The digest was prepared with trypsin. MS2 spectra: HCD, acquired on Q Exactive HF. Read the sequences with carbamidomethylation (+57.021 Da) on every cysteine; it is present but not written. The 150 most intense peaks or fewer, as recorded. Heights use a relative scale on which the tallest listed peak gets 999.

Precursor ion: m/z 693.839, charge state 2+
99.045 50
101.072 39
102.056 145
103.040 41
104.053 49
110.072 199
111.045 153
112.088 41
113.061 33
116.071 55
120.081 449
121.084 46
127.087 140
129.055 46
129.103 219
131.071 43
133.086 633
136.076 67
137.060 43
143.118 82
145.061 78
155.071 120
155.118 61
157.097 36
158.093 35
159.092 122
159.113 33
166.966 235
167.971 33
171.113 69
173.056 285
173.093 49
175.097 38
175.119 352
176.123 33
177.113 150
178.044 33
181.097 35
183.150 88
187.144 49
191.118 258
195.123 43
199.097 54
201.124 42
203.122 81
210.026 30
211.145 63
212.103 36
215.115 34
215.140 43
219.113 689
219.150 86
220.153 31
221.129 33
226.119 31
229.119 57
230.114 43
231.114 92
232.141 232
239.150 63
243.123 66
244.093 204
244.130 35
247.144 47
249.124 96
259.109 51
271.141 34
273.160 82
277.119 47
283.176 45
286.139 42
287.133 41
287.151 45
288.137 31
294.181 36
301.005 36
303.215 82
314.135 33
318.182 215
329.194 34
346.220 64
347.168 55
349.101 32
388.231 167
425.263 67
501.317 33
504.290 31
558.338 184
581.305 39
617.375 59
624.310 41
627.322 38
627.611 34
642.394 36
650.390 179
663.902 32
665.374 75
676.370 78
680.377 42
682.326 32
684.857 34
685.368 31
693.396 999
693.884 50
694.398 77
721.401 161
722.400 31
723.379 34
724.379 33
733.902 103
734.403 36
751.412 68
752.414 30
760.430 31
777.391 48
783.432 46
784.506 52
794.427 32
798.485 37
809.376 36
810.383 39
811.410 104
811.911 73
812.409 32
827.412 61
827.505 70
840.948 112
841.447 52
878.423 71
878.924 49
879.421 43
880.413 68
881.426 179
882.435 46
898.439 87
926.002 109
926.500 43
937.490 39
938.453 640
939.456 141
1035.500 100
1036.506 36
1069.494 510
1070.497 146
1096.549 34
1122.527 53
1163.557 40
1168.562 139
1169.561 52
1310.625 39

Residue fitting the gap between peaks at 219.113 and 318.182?
Gap 99.069: valine (V), residue mass 99.068.

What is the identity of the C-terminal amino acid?
Arginine, R.

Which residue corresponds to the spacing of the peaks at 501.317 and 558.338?
For a gap of 57.021, the match is glycine (G), with residue mass 57.021.

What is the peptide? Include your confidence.
FAVMGCYGIGVGR
P(correct): 0.99

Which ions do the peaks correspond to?
175.119  y_1
232.141  y_2
388.231  y_4
501.317  y_5
558.338  y_6
721.401  y_7
881.426  y_8
938.453  y_9
1069.494  y_10
1168.562  y_11
219.113  b_2
318.182  b_3
158.093  y_1-NH3
215.115  y_2-NH3
191.118  a_2
288.137  VMG internal
349.101  MGC internal
104.053  immonium M
112.088  immonium R-NH3
120.081  immonium F
136.076  immonium Y
121.084  immonium F 13C
176.123  y_1 13C
722.400  y_7 13C
882.435  y_8 13C
939.456  y_9 13C
1070.497  y_10 13C
1169.561  y_11 13C

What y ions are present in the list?
y1, y2, y4, y5, y6, y7, y8, y9, y10 and y11.

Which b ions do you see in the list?
b2 and b3.

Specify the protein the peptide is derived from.
Proline--tRNA ligase (proS, A0A0S4KUS5), residues 434 to 446.

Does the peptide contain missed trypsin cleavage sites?
Zero missed sites.